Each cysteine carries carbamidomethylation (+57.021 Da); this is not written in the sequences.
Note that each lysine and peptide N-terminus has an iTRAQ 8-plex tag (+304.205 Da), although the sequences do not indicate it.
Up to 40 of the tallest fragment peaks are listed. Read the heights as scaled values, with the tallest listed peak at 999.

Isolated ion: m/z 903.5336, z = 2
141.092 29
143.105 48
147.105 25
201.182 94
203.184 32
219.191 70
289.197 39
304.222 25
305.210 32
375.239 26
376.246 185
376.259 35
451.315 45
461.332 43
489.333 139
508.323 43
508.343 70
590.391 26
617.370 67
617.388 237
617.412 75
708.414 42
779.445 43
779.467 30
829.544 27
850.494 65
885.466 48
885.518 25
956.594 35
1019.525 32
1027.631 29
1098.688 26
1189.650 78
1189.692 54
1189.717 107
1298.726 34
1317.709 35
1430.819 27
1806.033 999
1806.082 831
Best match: ALQPLEAAAEGK, confident
PTMs: only the fixed ones | Monoisotopic mass: 1805.0508 Da | Error: +1.0 ppm | Share of listed intensity explained: 26% | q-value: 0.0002
Assignments: 305.210 [tag ion], 376.246 [b1], 451.315 [y1], 461.332 [a2], 489.333 [b2], 508.343 [y2], 617.388 [b3], 708.414 [y4], 779.467 [y5], 850.494 [y6], 1189.692 [y9], 1298.726 [b10], 1317.709 [y10], 1430.819 [y11]

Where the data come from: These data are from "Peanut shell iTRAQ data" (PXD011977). Source species: Arachis hypogaea. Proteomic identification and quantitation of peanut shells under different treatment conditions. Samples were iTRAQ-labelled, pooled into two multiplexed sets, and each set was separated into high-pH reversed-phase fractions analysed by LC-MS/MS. Recorded for this sample: run type: fraction series; material: shell; extract: high-pH reversed-phase peptide fraction; itraq channels: mixed treatment conditions. The proteins underwent trypsin digestion. MS/MS acquired on TripleTOF 5600.